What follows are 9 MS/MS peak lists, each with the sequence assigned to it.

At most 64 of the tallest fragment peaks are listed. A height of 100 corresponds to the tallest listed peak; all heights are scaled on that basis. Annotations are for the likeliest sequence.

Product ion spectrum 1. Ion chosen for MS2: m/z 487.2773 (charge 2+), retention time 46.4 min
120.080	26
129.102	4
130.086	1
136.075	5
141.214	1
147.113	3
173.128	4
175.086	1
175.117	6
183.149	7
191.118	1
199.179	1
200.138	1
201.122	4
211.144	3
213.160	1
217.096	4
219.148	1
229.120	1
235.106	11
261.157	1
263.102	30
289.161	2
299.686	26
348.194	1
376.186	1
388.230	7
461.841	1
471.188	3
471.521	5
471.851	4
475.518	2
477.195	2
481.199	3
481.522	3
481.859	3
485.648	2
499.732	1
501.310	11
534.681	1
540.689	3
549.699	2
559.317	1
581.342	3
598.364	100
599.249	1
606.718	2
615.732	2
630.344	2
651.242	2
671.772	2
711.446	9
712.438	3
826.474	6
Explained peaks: 598.364 -> y5, 263.102 -> b2, 299.686 -> y5++, 120.080 -> immonium F, 501.310 -> y4, 235.106 -> a2, 711.446 -> y6, 388.230 -> y3, 183.149 -> int(IP-CO), 175.117 -> y1, 826.474 -> y7, 201.122 -> int(DI-CO), 581.342 -> y5-NH3, 211.144 -> int(IP), 289.161 -> y2, 229.120 -> int(DI), 376.186 -> b3, 348.194 -> a3, 213.160 -> int(LV)
Possible identities: {"FDIPLVNR": "secure"}
Theoretical neutral mass: 972.5393 Da | Source protein: Myosin motor domain-containing protein (hum-4, Q20456) | Order not shown by the fragments: none

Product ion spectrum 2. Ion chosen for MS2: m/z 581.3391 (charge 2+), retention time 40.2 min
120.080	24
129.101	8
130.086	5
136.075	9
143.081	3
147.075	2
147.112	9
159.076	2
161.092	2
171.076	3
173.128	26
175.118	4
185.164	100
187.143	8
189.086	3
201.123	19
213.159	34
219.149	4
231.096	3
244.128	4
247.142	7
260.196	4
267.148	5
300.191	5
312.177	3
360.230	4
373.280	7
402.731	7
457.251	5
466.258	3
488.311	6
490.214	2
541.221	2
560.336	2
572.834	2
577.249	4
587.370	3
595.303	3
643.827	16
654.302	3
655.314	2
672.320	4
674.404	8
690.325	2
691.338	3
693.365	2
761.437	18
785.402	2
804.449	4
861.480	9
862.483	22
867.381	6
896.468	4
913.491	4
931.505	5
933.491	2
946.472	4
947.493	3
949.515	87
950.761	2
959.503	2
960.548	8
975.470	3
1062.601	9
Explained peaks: 185.164 -> a2, 949.515 -> y9, 213.159 -> b2, 173.128 -> int(LS-CO), 862.483 -> y8, 201.123 -> int(LS), 761.437 -> y7, 147.112 -> y1, 1062.601 -> y10, 129.101 -> y1-H2O, 674.404 -> y6, 373.280 -> y3, 488.311 -> y4, 300.191 -> b3, 931.505 -> y9-H2O, 130.086 -> y1-NH3, 260.196 -> y2, 189.086 -> int(ST), 171.076 -> int(ST-H2O), 466.258 -> y9-H2O++, 587.370 -> y5, 161.092 -> int(ST-CO)
Possible identities: {"VLSTSSVDLLK": "secure"}
Theoretical neutral mass: 1160.6653 Da | Source protein: UDP-Glucose Glycoprotein glucosylTransferase (uggt-1, Q9GPA0) | Order not shown by the fragments: none

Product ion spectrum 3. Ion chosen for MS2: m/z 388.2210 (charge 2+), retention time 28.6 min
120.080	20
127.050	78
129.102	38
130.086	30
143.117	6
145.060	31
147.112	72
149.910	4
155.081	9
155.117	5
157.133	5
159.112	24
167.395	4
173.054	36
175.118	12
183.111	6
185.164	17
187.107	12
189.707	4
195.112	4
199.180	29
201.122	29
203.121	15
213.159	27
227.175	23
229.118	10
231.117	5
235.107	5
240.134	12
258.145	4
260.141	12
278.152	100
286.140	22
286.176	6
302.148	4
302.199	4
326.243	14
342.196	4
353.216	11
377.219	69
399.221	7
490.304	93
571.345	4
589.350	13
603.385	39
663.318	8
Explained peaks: 278.152 -> y2, 490.304 -> y4, 147.112 -> y1, 377.219 -> y3, 603.385 -> y5, 129.102 -> y1-H2O, 173.054 -> b2, 145.060 -> a2, 130.086 -> y1-NH3, 199.180 -> int(II-CO), 201.122 -> int(DI-CO), 213.159 -> int(IV), 227.175 -> int(II), 286.140 -> b3, 185.164 -> int(IV-CO), 203.121 -> int(VM-CO), 326.243 -> int(IIV), 260.141 -> y2-H2O, 229.118 -> int(DI), 399.221 -> b4, 231.117 -> int(VM), 302.199 -> y5++, 258.145 -> a3
Possible identities: {"GDIIVMK": "secure"}
Theoretical neutral mass: 774.4310 Da | Source protein: Transforming acid coiled-coil-containing protein 1 (tac-1, G5ECG0) | Order not shown by the fragments: G1-D2

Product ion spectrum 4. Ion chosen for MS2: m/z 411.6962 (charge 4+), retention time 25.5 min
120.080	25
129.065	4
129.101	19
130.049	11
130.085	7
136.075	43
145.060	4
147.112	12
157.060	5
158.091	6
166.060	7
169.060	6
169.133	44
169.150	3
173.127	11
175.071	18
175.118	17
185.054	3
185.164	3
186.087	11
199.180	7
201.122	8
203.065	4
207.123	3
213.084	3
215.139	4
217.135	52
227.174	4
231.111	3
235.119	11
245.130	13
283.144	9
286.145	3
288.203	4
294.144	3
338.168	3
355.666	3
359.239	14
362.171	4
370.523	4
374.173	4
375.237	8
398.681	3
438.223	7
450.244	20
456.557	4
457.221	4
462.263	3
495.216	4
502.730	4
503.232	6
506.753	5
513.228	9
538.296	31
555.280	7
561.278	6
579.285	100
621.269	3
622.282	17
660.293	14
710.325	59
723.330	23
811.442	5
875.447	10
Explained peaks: 136.075 -> immonium Y, 120.080 -> immonium F, 129.101 -> y1-H2O, 175.071 -> a2, 147.112 -> y1, 875.447 -> y7, 555.280 -> y9++, 130.085 -> y1-NH3, 438.223 -> y7++, 506.753 -> y8++, 811.442 -> y7-CH4SO, 370.523 -> y9+++, 203.065 -> b2, 294.144 -> y2, 338.168 -> y8+++, 185.054 -> b2-H2O
Possible identities: {"DSGQFPHPLAHYM[+15.9949]K": "secure"}
Theoretical neutral mass: 1642.7562 Da | Source protein: FACT complex subunit spt-16 (spt-16, Q9N5R9) | Order not shown by the fragments: D1-S2, G3-F5, P8-Y12

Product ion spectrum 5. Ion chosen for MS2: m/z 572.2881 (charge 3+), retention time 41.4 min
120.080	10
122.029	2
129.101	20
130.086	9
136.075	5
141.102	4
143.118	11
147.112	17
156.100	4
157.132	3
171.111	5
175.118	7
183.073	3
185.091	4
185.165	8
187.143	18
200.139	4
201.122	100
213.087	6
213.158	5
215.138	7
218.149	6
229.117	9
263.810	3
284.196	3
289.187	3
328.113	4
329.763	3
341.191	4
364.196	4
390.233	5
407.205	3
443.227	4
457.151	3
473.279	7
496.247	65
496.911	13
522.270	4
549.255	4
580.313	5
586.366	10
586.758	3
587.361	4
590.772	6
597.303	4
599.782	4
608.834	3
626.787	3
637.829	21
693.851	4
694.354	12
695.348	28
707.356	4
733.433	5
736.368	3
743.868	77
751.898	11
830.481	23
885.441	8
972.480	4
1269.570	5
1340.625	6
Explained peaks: 201.122 -> a2, 743.868 -> y13++, 496.247 -> y13+++, 695.348 -> y12++, 637.829 -> y11++, 129.101 -> y1-H2O, 187.143 -> int(IT-CO), 147.112 -> y1, 130.086 -> y1-NH3, 229.117 -> b2, 215.138 -> int(IT), 213.087 -> int(PD), 218.149 -> y2, 390.233 -> y4, 580.313 -> y10++, 200.139 -> y2-H2O, 328.113 -> int(PDD), 185.091 -> int(PD-CO), 289.187 -> y3, 457.151 -> int(PDDE)
Possible identities: {"DIPDDEIEREITAAK": "secure"}
Theoretical neutral mass: 1713.8421 Da | Source protein: Condensin complex subunit dpy-26 (dpy-26, G5EGE9) | Order not shown by the fragments: D1-I2, E6-I11

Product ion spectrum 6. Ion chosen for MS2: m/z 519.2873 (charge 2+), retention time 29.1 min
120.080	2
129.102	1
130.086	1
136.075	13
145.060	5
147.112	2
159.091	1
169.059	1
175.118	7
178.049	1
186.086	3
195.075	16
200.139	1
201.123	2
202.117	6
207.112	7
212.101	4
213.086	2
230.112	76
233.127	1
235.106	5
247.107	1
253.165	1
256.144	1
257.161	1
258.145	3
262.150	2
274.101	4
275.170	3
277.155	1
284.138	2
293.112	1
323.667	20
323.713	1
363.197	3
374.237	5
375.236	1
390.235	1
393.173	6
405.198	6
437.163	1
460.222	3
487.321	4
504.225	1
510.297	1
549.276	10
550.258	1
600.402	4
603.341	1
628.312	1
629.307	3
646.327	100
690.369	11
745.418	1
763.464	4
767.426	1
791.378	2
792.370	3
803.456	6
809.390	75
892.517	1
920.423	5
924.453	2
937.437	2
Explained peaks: 136.075 -> immonium Y, 145.060 -> b2, 374.237 -> y3, 274.101 -> b3, 600.402 -> y5, 763.464 -> y6, 487.321 -> y4, 275.170 -> y2, 258.145 -> y2-NH3, 147.112 -> y1, 129.102 -> y1-H2O, 437.163 -> b4, 130.086 -> y1-NH3, 892.517 -> y7, 257.161 -> y2-H2O
Possible identities: {"SGEYLIVQK selected as M+1": "probable"}
Theoretical neutral mass: 1035.5601 Da | Order not shown by the fragments: S1-G2

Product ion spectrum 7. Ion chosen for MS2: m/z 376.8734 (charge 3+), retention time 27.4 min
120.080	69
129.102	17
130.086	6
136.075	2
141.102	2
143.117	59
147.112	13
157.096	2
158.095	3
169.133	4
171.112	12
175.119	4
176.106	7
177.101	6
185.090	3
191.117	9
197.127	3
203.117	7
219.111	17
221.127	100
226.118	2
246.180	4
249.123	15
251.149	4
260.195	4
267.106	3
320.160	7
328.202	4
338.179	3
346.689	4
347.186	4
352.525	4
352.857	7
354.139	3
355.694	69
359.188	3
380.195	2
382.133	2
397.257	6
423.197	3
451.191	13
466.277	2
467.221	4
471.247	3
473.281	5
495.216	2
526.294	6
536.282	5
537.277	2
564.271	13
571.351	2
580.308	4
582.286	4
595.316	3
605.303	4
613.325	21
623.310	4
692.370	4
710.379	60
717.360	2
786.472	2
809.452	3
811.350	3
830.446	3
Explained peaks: 221.127 -> a2, 120.080 -> immonium F, 355.694 -> y6++, 710.379 -> y6, 143.117 -> int(AV-CO), 613.325 -> y5, 219.111 -> int(FA), 129.102 -> y1-H2O, 249.123 -> b2, 564.271 -> int(PSEHL), 451.191 -> int(PSEH), 147.112 -> y1, 171.112 -> int(AV), 191.117 -> int(FA-CO), 320.160 -> b3, 130.086 -> y1-NH3, 397.257 -> y3, 526.294 -> y4, 692.370 -> y6-H2O, 467.221 -> int(SEHL), 260.195 -> y2, 346.689 -> y6-H2O++, 251.149 -> int(HL), 347.186 -> y6-NH3++, 169.133 -> int(VP-CO), 354.139 -> int(SEH), 197.127 -> int(VP), 267.106 -> int(EH), 595.316 -> y5-H2O, 185.090 -> int(PS), 809.452 -> y7, 157.096 -> int(PS-CO)
Possible identities: {"TFAVPSEHLK": "secure"}
Theoretical neutral mass: 1127.5975 Da | Source protein: INTegrator complex Subunit homolog (ints-8, H2KML7) | Order not shown by the fragments: T1-F2

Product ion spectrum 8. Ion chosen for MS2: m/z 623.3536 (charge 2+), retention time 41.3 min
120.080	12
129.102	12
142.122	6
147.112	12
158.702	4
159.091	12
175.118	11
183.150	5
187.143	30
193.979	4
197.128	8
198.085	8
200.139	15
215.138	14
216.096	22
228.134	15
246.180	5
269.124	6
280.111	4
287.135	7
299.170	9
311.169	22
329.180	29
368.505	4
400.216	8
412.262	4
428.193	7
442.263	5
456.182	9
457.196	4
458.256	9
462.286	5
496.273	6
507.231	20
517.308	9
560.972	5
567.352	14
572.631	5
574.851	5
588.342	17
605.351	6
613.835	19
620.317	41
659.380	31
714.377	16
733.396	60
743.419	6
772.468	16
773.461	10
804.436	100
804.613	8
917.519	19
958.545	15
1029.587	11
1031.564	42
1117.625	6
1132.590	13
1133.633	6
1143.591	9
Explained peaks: 804.436 -> y7, 733.396 -> y6, 1031.564 -> y9, 620.317 -> y5, 187.143 -> a2, 329.180 -> b3, 216.096 -> int(TN), 311.169 -> b3-H2O, 507.231 -> y4, 917.519 -> y8, 228.134 -> int(NL), 200.139 -> int(NL-CO), 215.138 -> b2, 175.118 -> y1, 299.170 -> int(NLA), 400.216 -> int(TNLA), 198.085 -> int(TN-H2O), 197.128 -> b2-H2O, 496.273 -> b5-NH3, 442.263 -> b4
Possible identities: {"ITNLALIC[+57.0215]TAR": "secure"}
Theoretical neutral mass: 1244.6911 Da | Source protein: Mortality factor related protein 1 (mrg-1, A7DTF0) | Order not shown by the fragments: I1-T2, C8-A10

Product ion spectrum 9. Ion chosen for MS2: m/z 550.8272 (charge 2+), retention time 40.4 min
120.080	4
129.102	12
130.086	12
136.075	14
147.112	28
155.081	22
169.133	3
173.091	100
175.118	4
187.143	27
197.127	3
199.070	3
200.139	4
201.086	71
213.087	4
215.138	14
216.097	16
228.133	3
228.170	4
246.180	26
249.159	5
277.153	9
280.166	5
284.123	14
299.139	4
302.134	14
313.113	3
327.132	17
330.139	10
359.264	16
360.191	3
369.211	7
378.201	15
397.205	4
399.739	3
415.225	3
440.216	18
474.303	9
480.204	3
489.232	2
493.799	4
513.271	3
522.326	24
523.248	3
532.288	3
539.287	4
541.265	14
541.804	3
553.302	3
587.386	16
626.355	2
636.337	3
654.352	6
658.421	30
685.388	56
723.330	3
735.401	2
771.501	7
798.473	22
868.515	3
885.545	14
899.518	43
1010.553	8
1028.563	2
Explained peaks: 658.421 -> y6, 587.386 -> y5, 216.097 -> b2, 885.545 -> y8, 330.139 -> b3, 474.303 -> y4, 771.501 -> y7, 175.118 -> y1, 313.113 -> b3-NH3, 199.070 -> b2-NH3, 868.515 -> y8-NH3
Possible identities: {"TNNLALSIVR": "probable"}
Theoretical neutral mass: 1099.6350 Da | Source protein: Dolichyl-diphosphooligosaccharide--protein glycosyltransferase 48 kDa subunit (ostb-1, P45971) | Order not shown by the fragments: T1-N2, S7-V9

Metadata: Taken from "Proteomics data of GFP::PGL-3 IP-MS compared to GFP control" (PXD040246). Biological source: Caenorhabditis elegans. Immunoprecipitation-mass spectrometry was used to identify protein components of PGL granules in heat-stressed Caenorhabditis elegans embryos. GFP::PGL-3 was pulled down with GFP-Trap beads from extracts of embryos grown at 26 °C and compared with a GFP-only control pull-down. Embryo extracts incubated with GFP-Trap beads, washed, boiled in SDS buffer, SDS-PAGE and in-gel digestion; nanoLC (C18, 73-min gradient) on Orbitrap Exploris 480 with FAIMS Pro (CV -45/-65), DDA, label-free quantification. Experimental condition: material: embryos; treatment: heat stress (26 °C); extract: GFP-Trap immunoprecipitation. Proteins were proteolysed with trypsin. The spectra come from Orbitrap Exploris 480, and fragmentation was by HCD.